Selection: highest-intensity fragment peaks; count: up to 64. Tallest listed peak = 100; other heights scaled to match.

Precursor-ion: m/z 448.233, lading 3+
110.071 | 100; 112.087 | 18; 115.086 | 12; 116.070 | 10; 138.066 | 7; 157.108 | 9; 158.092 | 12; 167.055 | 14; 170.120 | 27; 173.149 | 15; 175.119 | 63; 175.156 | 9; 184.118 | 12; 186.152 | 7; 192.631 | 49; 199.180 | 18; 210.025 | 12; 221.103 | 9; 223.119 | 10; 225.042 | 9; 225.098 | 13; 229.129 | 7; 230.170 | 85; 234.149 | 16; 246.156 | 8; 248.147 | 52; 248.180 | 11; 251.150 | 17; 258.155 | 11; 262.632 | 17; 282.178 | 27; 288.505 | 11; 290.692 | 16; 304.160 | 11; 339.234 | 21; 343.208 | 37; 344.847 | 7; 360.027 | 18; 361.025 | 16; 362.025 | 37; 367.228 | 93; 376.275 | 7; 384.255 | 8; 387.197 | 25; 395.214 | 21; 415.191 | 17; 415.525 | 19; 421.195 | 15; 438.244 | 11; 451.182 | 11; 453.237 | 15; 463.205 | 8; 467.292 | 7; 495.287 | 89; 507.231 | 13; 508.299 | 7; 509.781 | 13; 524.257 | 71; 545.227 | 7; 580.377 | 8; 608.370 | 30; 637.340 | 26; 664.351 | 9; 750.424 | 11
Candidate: (+229.16)-HQLIHT(+79.97)RE [tentative, 50%]; alternatively (+229.16)-HQIIHT(+79.97)RE [tentative, 50%]
Interpreted peaks (top candidate):
| m/z | ion |
|---|---|
| 110.071 | H immonium |
| 112.087 | R-NH3 immonium |
| 184.118 | b1++ |
| 230.170 | whole tag |
| 248.147 | b2++ |
| 251.150 | int(IH) |
| 262.632 | y4-H3PO4++ |
| 304.160 | y2 |
| 339.234 | a1 |
| 367.228 | b1 |
| 387.197 | y3-H3PO4 |
| 467.292 | a2 |
| 495.287 | b2 |
| 524.257 | y4-H3PO4 |
| 580.377 | a3 |
| 608.370 | b3 |
| 637.340 | y5-H3PO4 |
| 750.424 | y6-H3PO4 |

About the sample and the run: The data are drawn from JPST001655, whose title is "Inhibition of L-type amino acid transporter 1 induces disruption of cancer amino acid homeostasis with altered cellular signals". The sample was obtained from Homo sapiens. Sample conditions: material: biliary tract cancer cells; strain: KKU-100; time: 15 min; extract: Fe(III)-IMAC phosphopeptide enrichment. Protein cleavage by trypsin. Data were collected on Q Exactive.